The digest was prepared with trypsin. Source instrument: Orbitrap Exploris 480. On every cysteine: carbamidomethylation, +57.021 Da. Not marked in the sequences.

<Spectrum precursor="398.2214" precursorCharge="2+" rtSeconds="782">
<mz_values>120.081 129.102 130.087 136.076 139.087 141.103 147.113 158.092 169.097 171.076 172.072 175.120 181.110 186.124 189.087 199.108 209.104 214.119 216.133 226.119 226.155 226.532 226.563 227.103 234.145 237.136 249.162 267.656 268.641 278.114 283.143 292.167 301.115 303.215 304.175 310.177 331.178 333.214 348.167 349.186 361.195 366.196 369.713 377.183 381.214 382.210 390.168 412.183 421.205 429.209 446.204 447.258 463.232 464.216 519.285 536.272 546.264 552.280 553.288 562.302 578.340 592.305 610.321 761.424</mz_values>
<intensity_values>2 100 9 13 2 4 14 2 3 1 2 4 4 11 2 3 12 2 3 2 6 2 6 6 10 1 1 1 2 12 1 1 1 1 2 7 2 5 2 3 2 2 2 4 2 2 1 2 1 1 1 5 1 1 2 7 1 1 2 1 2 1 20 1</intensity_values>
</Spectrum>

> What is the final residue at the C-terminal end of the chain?
It is lysine (K).

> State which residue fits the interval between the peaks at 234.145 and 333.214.
The gap is 99.069, which matches valine (V), residue mass 99.068.

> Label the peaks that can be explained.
{"y_1 +K": 147.113, "y_2 +S": 234.145, "y_3 +V": 333.214, "y_4 +N": 447.258, "y_5 +Y": 610.321, "y_6 2+ +K": 369.713, "b_2 +GK": 186.124, "b_3 +Y": 349.186, "b_4 +N": 463.232, "b_5 +V": 562.302, "y_1-H2O": 129.102, "y_1-NH3": 130.087, "y_2-H2O": 216.133, "y_5-H2O": 592.305, "y_6-NH3 2+": 361.195, "b_2-NH3": 169.097, "b_3-H2O": 331.178, "b_4-NH3": 446.204, "internal YNV": 377.183, "internal YNVS": 464.216, "Y immonium": 136.076}

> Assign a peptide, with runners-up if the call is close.
1) GKYNVSK [near certain]

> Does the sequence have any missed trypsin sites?
1 skipped, after K2.

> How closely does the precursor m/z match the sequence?
The error is -0.5 ppm relative to the theoretical m/z of 398.2216.

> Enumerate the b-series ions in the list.
b2, b3, b4 and b5.